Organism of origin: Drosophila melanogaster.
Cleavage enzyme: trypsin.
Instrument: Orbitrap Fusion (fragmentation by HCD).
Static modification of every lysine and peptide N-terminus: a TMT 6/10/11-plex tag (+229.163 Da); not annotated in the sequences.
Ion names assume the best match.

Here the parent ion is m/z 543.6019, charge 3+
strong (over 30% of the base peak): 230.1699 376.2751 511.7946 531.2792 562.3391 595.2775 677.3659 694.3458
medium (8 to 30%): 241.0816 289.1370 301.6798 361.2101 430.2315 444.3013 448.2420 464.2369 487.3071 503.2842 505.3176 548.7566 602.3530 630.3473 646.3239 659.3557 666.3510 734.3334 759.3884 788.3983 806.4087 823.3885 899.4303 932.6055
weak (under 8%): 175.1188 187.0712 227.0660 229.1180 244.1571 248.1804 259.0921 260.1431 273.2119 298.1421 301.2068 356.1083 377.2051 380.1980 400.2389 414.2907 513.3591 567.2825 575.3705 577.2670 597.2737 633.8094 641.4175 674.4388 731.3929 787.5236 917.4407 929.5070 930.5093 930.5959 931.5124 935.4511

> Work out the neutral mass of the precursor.
Subtract 1.00728 from the m/z and multiply the result by 3: 1627.784 Da.

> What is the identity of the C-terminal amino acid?
K, lysine.

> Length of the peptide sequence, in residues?
It contains 10 residues.

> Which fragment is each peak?
y(1) +K (376.2751), y(2) +E (505.3176), y(3) +G (562.3391), y(4) +D (677.3659), y(5) +E (806.4087), y(6) +E (935.4511), b(1) +M (361.2101), b(2) +S (448.2420), b(3) +M[+15.9949] (595.2775), b(4) +V (694.3458), b(5) +E (823.3885), y(2)-H2O (487.3071), y(2)-H2O 2+ (244.1571), y(4)-H2O (659.3557), y(5)-H2O (788.3983), y(6)-H2O (917.4407), b(2)-H2O (430.2315), b(3)-CH4SO (531.2792), b(3)-H2O (577.2670), b(4)-CH4SO (630.3473), b(5)-CH4SO (759.3884), a(3) (567.2825), a(4) (666.3510), GE internal (187.0712), VE internal (229.1180), EE-H2O internal (241.0816), EE internal (259.0921), cleaved tag (230.1699)

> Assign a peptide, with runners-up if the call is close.
1. MSM[+15.9949]VEEDGEK, probability 90%
2. M[+15.9949]SMVEEDGEK, probability 10%
Too few site-determining ions to place the modification firmly.

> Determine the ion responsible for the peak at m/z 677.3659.
m/z 677.3659 is y(4): the last 4 residues (DGEK), charge 1+.